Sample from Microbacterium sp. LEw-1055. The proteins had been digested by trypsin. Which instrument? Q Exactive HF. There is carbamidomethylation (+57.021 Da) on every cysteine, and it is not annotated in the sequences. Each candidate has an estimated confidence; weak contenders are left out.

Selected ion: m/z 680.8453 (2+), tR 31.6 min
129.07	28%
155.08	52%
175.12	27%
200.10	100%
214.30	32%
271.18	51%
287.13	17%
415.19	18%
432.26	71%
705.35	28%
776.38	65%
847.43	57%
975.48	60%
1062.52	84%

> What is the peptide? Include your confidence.
AGAVSGAAAASDSAVR
Probability correct: 0.99

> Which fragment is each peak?
y(1) = 175.12, y(4) = 432.26, y(7) = 705.35, y(8) = 776.38, y(9) = 847.43, y(11) = 975.48, y(12) = 1062.52, b(2) = 129.07, b(3) = 200.10, int(SGAA) = 287.13